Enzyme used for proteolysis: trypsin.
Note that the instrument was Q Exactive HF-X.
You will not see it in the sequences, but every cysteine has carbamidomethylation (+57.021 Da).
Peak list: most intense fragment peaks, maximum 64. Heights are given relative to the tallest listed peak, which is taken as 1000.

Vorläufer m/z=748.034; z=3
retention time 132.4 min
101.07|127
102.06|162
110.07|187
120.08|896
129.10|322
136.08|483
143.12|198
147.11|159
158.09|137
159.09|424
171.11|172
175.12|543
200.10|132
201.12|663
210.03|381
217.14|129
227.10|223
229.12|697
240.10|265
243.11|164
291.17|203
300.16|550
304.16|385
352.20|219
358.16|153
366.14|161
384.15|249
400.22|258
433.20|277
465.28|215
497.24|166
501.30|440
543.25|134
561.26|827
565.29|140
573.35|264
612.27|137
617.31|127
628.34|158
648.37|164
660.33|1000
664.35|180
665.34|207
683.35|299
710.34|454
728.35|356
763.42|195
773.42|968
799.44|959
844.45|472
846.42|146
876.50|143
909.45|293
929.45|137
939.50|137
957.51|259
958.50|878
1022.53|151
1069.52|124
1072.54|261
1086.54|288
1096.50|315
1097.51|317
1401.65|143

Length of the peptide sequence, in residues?
20 residues in total.

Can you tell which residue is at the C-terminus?
R = arginine.

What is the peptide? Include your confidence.
EQSGLNVIEDAQNALVQEER, 0.99

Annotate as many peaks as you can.
imm(Q) 101.07
a1 102.06
y1-NH3 158.09
y1 175.12
b2-H2O 240.10
y2 304.16
internal IED 358.16
b4-H2O 384.15
y3 433.20
b5-H2O 497.24
y4-H2O 543.25
y4 561.26
b6-NH3 612.27
y5 660.33
b7-H2O 710.34
b7 728.35
y6 773.42
y7 844.45
y8 958.50
y9-NH3 1069.52
y9 1086.54
y12 1401.65

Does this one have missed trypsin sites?
Zero missed sites.

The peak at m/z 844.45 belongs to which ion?
m/z 844.45 is identified as y7, representing the last 7 residues (ALVQEER), charge 1+.

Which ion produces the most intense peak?
Assignment for m/z 660.33: y5, i.e. the last 5 residues (VQEER), charge 1+.